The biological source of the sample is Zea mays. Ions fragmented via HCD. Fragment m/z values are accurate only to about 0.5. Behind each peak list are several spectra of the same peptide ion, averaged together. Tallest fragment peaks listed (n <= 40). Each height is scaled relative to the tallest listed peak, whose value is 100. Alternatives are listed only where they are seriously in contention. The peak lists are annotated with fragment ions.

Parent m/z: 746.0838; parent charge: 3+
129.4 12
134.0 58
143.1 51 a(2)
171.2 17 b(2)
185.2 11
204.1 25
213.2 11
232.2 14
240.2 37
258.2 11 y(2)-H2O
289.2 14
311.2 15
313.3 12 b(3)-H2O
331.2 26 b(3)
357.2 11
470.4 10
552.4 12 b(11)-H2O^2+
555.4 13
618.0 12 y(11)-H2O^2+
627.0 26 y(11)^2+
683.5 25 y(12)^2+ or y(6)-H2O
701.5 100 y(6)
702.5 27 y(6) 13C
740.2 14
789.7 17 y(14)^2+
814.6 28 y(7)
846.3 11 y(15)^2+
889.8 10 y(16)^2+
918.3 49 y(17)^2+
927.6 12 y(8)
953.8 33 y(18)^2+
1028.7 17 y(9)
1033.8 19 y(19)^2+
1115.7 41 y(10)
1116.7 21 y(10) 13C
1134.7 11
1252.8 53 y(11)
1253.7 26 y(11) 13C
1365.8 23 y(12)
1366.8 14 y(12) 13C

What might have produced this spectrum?
* GLC[+57.0215]AGSIVLIHSTLLPSQLEK | high

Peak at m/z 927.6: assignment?
The peak at m/z 927.6 is y(8): the last 8 residues (LLPSQLEK), charge 1+.

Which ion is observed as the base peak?
The ion y(6) accounts for m/z 701.5: the last 6 residues (PSQLEK), charge 1+.

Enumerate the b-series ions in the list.
b2 and b3.

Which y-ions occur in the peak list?
y6, y7, y8, y9, y10, y11, y12, y14, y15, y16, y17, y18 and y19.